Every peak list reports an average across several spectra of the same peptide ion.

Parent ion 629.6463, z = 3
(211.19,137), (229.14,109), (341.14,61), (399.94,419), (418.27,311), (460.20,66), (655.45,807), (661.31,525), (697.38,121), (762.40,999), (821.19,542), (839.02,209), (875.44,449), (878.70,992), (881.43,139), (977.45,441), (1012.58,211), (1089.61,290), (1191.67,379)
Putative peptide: LPEGYHTLTLTQDDQR
Match confidence: 90%
Formula: C81H127N23O29; Share of listed intensity explained: 76%; Bonds covered: 7 of 15
Annotated peaks: 211.19 -> b2, 399.94 -> b7++, 418.27 -> y3, 655.45 -> y11-H2O++, 661.31 -> y5, 697.38 -> b6, 762.40 -> y6, 839.02 -> y14++, 875.44 -> y7, 878.70 -> y15-H2O++, 1012.58 -> b9, 1089.61 -> y9

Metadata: Species sampled: Escherichia coli. Fragment ions were generated by HCD. Fragments were measured at unit resolution, so match them within 0.5 m/z.